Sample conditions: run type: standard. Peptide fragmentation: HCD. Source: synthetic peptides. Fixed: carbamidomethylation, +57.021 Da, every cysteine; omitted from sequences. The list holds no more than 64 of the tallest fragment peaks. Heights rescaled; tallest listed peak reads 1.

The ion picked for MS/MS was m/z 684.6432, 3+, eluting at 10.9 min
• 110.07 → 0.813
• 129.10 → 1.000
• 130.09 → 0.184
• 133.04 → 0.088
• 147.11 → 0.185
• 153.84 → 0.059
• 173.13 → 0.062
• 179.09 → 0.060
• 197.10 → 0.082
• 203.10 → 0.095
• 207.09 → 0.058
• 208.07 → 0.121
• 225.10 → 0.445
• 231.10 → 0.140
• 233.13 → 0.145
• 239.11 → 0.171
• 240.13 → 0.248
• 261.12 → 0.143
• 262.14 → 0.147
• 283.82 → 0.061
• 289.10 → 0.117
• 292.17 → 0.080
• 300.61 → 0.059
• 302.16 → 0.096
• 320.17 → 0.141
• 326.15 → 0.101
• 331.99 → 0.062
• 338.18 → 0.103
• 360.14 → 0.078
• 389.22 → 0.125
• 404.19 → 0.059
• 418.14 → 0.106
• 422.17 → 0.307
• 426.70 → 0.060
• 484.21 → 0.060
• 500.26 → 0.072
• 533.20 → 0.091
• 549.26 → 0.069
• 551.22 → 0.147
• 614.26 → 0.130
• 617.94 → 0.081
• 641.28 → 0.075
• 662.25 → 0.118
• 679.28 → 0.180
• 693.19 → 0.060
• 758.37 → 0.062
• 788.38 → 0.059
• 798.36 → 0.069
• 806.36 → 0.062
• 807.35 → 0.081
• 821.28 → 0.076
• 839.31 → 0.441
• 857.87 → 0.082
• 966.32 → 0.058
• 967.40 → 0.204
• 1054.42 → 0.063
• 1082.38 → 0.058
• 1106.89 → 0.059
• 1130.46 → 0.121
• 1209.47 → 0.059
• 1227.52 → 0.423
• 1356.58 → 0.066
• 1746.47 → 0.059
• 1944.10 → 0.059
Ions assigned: {"imm H": 110.07, "y1-H2O": 129.10, "y1-NH3": 130.09, "imm C(cam)": 133.04, "y1": 147.11, "a2": 173.13, "int. SH-CO": 197.10, "int. TE-CO": 203.10, "int. SH-H2O": 207.09, "int. SH": 225.10, "int. TE": 231.10, "int. PY-CO": 233.13, "int. HT": 239.11, "int. PY": 261.12, "y2": 262.14, "int. CQ": 289.10, "int. YK": 292.17, "b3-H2O": 320.17, "int. SHT": 326.15, "b3": 338.18, "int. KPY": 389.22, "int. CQE": 418.14, "y3": 422.17, "y4-H2O": 533.20, "y4": 551.22, "y9^2+": 614.26, "y14^3+": 617.94, "y5-NH3": 662.25, "y5": 679.28, "y12-H2O^2+": 798.36, "y12^2+": 807.35, "y6-H2O": 821.28, "y6": 839.31, "y13^2+": 857.87, "y7": 967.40, "y8": 1130.46, "y9": 1227.52}
Best candidate: ISHTEEKPYKCQECDK
Chance of being right: 0.99
Molecular formula: C85H134N24O31S2
Precursor error: -0.5 ppm
Measured neutral mass: 2050.908 Da
Residues the ladder does not order: I1-S2, E5-K7